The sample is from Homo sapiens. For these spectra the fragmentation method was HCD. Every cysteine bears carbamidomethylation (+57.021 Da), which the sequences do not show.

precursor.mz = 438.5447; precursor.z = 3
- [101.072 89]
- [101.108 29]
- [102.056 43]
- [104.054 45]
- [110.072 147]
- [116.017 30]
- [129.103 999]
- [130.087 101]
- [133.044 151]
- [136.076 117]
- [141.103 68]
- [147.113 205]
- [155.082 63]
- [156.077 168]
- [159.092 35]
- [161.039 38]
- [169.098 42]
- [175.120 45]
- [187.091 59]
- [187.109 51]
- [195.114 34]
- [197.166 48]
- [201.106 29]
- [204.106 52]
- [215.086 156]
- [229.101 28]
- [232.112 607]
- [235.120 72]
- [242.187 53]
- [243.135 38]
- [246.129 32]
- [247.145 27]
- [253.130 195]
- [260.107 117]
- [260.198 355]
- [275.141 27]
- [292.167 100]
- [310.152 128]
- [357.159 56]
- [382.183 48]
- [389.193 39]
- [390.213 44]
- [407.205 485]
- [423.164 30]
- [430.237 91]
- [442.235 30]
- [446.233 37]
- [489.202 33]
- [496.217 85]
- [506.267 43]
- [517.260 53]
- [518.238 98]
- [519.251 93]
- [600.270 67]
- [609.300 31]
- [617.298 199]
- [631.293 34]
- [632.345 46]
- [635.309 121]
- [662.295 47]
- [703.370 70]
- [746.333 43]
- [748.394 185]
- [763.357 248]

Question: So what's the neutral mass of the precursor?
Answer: A neutral mass of 1312.612 Da follows from (m/z − 1.00728) × 3.

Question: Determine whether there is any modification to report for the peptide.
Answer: Modifications to report: none.

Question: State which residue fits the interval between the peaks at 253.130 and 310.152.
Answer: The spacing comes out at 57.022. That corresponds to glycine (G), residue mass 57.021.

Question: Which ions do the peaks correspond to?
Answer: 101.072 Q immonium; 101.108 K immonium; 104.054 M immonium; 110.072 H immonium; 133.044 a1; 136.076 Y immonium; 155.082 int PG; 156.077 y1; 201.106 int PM-CO; 204.106 y4(2+); 229.101 int PM; 232.112 a2; 235.120 y2-H2O; 253.130 y2; 260.107 b2; 292.167 int YK; 310.152 y3; 357.159 int PMQ; 382.183 y7(2+); 389.193 y4-H2O; 407.205 y4; 446.233 y8(2+); 518.238 y5-NH3; 519.251 y9-NH3(2+); 631.293 b5-NH3; 746.333 y7-NH3; 763.357 y7

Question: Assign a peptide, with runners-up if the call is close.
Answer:
- CVYKPMQPGPH [99%]

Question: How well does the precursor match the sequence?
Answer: Taking 438.5425 as the calculated m/z, the error equals +5.0 ppm.

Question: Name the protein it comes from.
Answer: Filamin-B (FLNB, O75369), residues 416 to 426.

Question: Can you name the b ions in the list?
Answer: b2.